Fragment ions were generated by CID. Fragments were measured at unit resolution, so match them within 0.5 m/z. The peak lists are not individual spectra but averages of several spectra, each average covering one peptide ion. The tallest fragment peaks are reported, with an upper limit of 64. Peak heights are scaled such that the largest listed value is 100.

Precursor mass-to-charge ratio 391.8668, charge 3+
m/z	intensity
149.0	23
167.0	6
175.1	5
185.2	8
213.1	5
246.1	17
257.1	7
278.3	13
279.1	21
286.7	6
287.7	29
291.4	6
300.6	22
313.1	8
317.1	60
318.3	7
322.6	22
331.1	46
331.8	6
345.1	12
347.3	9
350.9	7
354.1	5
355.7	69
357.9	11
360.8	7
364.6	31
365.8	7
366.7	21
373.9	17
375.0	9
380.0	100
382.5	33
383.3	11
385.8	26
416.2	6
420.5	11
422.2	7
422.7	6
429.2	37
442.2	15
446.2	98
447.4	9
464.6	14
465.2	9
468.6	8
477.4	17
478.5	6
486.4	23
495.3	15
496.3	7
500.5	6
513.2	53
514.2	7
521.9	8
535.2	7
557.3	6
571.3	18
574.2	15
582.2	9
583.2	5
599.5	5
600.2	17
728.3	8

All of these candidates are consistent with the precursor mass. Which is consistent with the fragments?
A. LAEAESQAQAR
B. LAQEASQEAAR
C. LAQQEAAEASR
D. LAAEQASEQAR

B fits best. Matched b and y ions by option: 8 for A, 15 for B, 6 for C and 7 for D.

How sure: 99%
Ion assignments: 175.1 y1 | 246.1 y2 | 317.1 y3 | 446.2 y4 | 574.2 y5 | 287.7 y5^2 | 331.1 y6^2 | 366.7 y7^2 | 495.3 y9^2 | 185.2 b2 | 313.1 b3 | 442.2 b4 | 513.2 b5 | 257.1 b5^2 | 600.2 b6 | 300.6 b6^2 | 728.3 b7 | 364.6 b7^2 | 429.2 b8^2 | 464.6 b9^2 | 167.0 b2-H2O | 582.2 b6-H2O | 355.7 b7-H2O^2 | 385.8 precursor-H2O^3 | 447.4 y4 M+1 | 514.2 b5 M+1